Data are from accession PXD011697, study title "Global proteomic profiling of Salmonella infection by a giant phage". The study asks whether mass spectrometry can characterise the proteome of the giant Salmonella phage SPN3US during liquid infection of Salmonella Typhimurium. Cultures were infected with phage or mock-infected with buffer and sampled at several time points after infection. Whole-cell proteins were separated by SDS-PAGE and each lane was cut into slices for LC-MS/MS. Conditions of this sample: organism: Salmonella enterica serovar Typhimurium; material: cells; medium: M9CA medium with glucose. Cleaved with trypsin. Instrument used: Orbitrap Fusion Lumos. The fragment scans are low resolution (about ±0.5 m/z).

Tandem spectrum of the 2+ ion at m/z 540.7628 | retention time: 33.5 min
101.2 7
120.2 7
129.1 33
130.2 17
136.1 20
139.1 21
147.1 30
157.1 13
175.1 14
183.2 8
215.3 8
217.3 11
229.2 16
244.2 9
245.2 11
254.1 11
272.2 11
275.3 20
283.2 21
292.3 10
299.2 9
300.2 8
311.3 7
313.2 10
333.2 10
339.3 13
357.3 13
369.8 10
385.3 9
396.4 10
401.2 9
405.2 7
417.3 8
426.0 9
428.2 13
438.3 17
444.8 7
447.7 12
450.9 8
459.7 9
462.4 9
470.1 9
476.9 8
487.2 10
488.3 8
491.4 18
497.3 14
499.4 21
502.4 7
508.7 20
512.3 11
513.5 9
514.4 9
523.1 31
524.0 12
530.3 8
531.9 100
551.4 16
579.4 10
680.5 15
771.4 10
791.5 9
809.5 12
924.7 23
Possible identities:
1. [Acetyl]-GGDEELYKK (confidence 0.80)
Observed mass: 1079.511 Da
Peak labels:
| m/z | ion |
|---|---|
| 147.1 | y1 |
| 275.3 | y2 |
| 438.3 | y3 |
| 551.4 | y4 |
| 680.5 | y5 |
| 809.5 | y6 |
| 405.2 | y6^2+ |
| 924.7 | y7 |
| 491.4 | y8^2+ |
| 157.1 | b2 |
| 272.2 | b3 |
| 401.2 | b4 |
| 530.3 | b5 |
| 791.5 | y6-H2O |
| 139.1 | b2-H2O |
| 254.1 | b3-H2O |
| 512.3 | b5-H2O |
| 129.1 | a2 |
| 244.2 | a3 |
| 502.4 | a5 |
| 531.9 | precursor-H2O^2+ |
| 136.1 | imm(Y) |